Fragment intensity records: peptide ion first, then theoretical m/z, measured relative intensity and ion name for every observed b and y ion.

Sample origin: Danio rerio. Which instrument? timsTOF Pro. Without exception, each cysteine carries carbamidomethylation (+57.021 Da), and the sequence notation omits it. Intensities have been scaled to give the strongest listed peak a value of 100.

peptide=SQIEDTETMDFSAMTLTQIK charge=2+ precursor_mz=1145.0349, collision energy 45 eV
  329.182 = 65 b3
  388.255 = 21 y3
  458.225 = 65 b4
  489.303 = 100 y4
  573.251 = 88 b5
  602.387 = 59 y5
  674.299 = 16 b6
  703.435 = 15 y6
  803.342 = 74 b7
  834.475 = 13 y7
  904.389 = 35 b8
  905.512 = 43 y8
  992.544 = 18 y9
  1035.430 = 19 b9
  1139.613 = 57 y10
  1150.457 = 44 b10
  1254.640 = 13 y11
  1297.525 = 13 b11
  1615.771 = 63 y14

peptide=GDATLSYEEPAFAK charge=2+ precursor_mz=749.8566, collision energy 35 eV
  244.093 = 26 b3
  345.140 = 26 b4
  365.218 = 25 y3
  436.255 = 26 y4
  458.225 = 12 b5
  533.308 = 60 y5
  545.257 = 20 b6
  662.351 = 35 y6
  708.320 = 21 b7
  791.393 = 37 y7
  837.362 = 10 b8
  954.457 = 52 y8
  966.405 = 15 b9
  1041.489 = 100 y9
  1154.573 = 27 y10
  1281.563 = 26 b12

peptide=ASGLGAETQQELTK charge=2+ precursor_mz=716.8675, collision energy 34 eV
  216.098 = 47 b3
  248.160 = 42 y2
  329.182 = 36 b4
  361.245 = 100 y3
  386.203 = 64 b5
  457.241 = 39 b6
  490.287 = 80 y4
  586.283 = 30 b7
  618.346 = 78 y5
  687.331 = 59 b8
  746.404 = 59 y6
  847.452 = 45 y7
  976.495 = 100 y8
  1047.532 = 27 y9
  1072.491 = 55 b11
  1104.553 = 82 y10
  1185.575 = 20 b12
  1217.637 = 22 y11